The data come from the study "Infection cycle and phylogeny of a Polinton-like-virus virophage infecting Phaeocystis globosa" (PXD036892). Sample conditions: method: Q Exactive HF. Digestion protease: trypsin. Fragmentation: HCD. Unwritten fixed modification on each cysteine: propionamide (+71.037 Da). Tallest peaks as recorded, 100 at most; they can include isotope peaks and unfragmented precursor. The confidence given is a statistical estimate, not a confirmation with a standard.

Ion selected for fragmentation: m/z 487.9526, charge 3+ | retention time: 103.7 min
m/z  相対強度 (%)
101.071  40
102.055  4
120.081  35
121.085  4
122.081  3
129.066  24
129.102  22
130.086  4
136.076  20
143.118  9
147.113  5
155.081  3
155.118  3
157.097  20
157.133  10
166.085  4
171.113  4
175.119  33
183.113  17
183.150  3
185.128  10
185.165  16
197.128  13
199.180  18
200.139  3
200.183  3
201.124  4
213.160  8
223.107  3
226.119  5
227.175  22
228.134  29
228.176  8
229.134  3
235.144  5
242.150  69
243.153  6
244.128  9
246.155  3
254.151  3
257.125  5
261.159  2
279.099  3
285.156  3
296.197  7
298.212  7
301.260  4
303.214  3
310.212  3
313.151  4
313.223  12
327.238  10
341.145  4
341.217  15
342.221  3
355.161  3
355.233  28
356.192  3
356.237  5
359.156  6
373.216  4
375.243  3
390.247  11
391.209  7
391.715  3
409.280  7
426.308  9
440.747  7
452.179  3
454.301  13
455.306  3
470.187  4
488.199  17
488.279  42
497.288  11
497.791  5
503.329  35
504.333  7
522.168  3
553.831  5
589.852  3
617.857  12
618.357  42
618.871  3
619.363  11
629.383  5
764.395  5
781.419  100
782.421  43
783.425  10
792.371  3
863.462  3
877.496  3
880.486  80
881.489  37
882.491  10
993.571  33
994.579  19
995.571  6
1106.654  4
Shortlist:
1) GAVGALLVYDISKR (0.99)
PTMs: none
Formula: C66H112N18O19
Theoretical neutral mass: 1460.8351 Da
Intensity explained: 76%
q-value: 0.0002
Matched peaks: y1 at 175.119; y2 at 303.214; y3 at 390.247; y4 at 503.329; y5 at 618.357; y6 at 781.419; y6²⁺ at 391.209; y7 at 880.486; y7²⁺ at 440.747; y8 at 993.571; y8²⁺ at 497.288; y9 at 1106.654; y9²⁺ at 553.831; y11²⁺ at 617.857; b2 at 129.066; b3 at 228.134; b4 at 285.156; b5 at 356.192; y3-NH3 at 373.216; y6-NH3 at 764.395; y7-NH3 at 863.462; a2 at 101.071; a3 at 200.139; internal VG-CO at 129.102; internal AV-CO at 143.118; internal VG at 157.097; internal AL-CO at 157.133; internal AV at 171.113; internal IS-H2O at 183.113; internal AL at 185.128; internal LV-CO at 185.165; internal LL-CO at 199.180; internal IS at 201.124; internal LV at 213.160; internal LL at 227.175; internal GAL at 242.150; internal YD at 279.099; internal ALL at 298.212; internal VGAL at 341.217; internal GALL at 355.233; imm. Y at 136.076; internal LL-CO M+1 at 200.183; internal LL M+1 at 228.176; internal GAL M+1 at 243.153; internal VGAL M+1 at 342.221; internal GALL M+1 at 356.237; y6²⁺ M+1 at 391.715; y8²⁺ M+1 at 497.791; y4 M+1 at 504.333; y5 M+1 at 619.363; y6 M+1 at 782.421; y6 M+2 at 783.425; y7 M+1 at 881.489; y7 M+2 at 882.491; y8 M+1 at 994.579